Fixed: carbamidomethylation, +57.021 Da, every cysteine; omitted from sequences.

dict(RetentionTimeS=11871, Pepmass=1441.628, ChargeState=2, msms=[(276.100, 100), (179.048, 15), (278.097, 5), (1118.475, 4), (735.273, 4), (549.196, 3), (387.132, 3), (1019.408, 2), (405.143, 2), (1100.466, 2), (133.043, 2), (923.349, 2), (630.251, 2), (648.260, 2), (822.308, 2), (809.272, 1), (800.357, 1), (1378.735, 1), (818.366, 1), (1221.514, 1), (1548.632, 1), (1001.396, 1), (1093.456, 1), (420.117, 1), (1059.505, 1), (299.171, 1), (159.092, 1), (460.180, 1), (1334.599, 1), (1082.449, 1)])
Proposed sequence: STCSGDSGGPLVCNGVLQGITSWGSEPC, probability 0.90
Theoretical neutral mass: 2881.2317 Da
Intensity explained: 91%
Bonds covered: 13 of 27
Protein match: Prostate-specific antigen (KLK3, P07288)
Protein positions: 207-234
Species: Homo sapiens
Neutral mass: 2881.241 Da
Stretches of unproven order: S1-G9, P10-L11, C13-V16, G19-I20, G24-S25
Peak assignments: y2 = 276.100, y1 = 179.048, b12 = 1118.475, y6 = 735.273, y5 = 549.196, y3-H2O = 387.132, b11 = 1019.408, y3 = 405.143, b12-H2O = 1100.466, imm. C(cam) = 133.043, y8 = 923.349, y7 = 822.308, b9 = 809.272, y11 = 1221.514, b16 = 1548.632, b11-H2O = 1001.396, y10 = 1093.456, internal-CSGD = 420.117, internal-LQG = 299.171, imm. W = 159.092, internal-WGSE = 460.180, y12 = 1334.599

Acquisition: Organism of origin: Homo sapiens. The sample: material: prostate tissue (FFPE radical prostatectomy); extract: whole cell protein extract, SAX fractionated; method: Super-SILAC spike-in reference, Q Exactive. Peptides were fragmented with HCD.